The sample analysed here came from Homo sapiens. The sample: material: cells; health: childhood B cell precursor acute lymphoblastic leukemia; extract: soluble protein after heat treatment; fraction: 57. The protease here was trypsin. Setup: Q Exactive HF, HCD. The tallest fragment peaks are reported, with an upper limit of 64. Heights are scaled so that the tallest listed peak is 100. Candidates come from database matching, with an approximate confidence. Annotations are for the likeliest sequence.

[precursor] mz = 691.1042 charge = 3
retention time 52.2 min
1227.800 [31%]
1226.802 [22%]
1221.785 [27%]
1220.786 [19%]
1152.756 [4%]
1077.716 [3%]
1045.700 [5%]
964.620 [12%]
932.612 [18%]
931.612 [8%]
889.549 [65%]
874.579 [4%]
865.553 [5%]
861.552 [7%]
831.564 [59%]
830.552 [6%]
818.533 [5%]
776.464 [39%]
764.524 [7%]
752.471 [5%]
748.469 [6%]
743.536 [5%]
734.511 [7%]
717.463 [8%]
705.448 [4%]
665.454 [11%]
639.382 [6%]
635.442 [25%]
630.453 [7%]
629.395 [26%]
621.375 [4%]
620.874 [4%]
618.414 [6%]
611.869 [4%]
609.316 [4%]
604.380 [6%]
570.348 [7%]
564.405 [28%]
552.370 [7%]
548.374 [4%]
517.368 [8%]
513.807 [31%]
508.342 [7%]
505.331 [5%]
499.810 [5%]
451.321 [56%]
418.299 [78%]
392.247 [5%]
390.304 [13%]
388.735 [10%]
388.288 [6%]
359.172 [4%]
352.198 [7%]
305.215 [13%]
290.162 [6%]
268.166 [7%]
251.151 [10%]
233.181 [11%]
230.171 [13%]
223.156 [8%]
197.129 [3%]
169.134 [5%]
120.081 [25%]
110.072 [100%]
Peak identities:
mz,ion
451.321,y1 +K(+304.21)
564.405,y2 +I
635.442,y3 +A
734.511,y4 +V
831.564,y5 +P
932.612,y6 +T
1045.700,y7 +L
418.299,b1 +(+304.21)-I
629.395,b3 +PN
776.464,b4 +F
889.549,b5 +L
513.807,b6++ +H
570.348,b7++ +L
620.874,b8++ +T
618.414,y3-NH3
611.869,b8-H2O++
390.304,a1
748.469,a4
861.552,a5
169.134,internal PV-CO
197.129,internal PV
223.156,internal LH-CO
251.151,internal LH
268.166,internal PVA
352.198,internal HLT
359.172,internal PNF
609.316,internal PNFLH
110.072,H immonium
120.081,F immonium
305.215,whole tag
621.375,b8++ isotope
Peptide: (+304.21)-IPNFLHLTPVAIK(+304.21)
Match probability: 99%
Modified residues: a TMTpro tag on the N-terminus and a TMTpro tag on K13; Chemical formula: C87[13C]14H165N19[15N]4O22; Monoisotopic mass: 2070.2851 Da; Mass error: +2.8 ppm; Matched intensity: 70%; Backbone bonds with an ion: 11 of 12; From protein: Small ribosomal subunit protein mS35 (MRPS35, P82673); Location: 108-120; Protein's organism: Homo sapiens; Measured neutral mass: 2070.291 Da